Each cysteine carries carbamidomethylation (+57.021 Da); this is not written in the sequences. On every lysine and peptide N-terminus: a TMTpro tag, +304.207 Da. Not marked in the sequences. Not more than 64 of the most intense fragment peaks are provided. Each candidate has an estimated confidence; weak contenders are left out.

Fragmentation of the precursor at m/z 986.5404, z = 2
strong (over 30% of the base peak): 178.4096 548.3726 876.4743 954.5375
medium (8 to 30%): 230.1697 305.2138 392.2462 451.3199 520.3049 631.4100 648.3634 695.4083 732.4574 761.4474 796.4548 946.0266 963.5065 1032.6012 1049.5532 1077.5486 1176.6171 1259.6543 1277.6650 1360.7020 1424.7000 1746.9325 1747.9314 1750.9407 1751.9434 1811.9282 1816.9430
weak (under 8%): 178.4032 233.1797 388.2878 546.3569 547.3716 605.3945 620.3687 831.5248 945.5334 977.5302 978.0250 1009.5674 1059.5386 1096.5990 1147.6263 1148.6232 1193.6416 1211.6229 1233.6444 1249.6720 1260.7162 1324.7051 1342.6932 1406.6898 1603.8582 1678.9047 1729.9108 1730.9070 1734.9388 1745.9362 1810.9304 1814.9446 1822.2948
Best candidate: SQQLDSNVTM[Oxidation]PK
Estimated confidence: 99%
Formula: C71[13C]14H144N18[15N]4O28S
Calculated mass: 1971.0592 Da
Intensity explained: 72%
Taxon: Homo sapiens
Stretches of unproven order: none
Peaks accounted for: 305.21 -> cleaved tag | 392.25 -> b1 | 451.32 -> y1 | 520.30 -> b2 | 548.37 -> y2 | 620.37 -> a3 | 631.41 -> y3-CH4SO | 648.36 -> b3 | 695.41 -> y3 | 732.46 -> y4-CH4SO | 761.45 -> b4 | 796.45 -> y4 | 831.52 -> y5-CH4SO | 876.47 -> b5 | 954.54 -> precursor-CH4SO++ | 963.51 -> b6 | 977.53 -> precursor-H2O++ | 978.03 -> precursor-NH3++ | 1009.57 -> y6 | 1032.60 -> y7-CH4SO | 1049.55 -> a7 | 1059.54 -> b7-H2O | 1077.55 -> b7 | 1096.60 -> y7 | 1147.63 -> y8-CH4SO | 1148.62 -> a8 | 1176.62 -> b8 | 1211.62 -> y8 | 1249.67 -> a9 | 1259.65 -> b9-H2O | 1260.72 -> y9-CH4SO | 1277.67 -> b9 | 1324.71 -> y9 | 1360.70 -> b10-CH4SO | 1406.69 -> b10-H2O | 1424.70 -> b10

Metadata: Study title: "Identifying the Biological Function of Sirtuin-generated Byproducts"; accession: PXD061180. The sample is from Homo sapiens. Proteins were proteolysed with trypsin. Instrument = Orbitrap Fusion Lumos; fragmentation = HCD.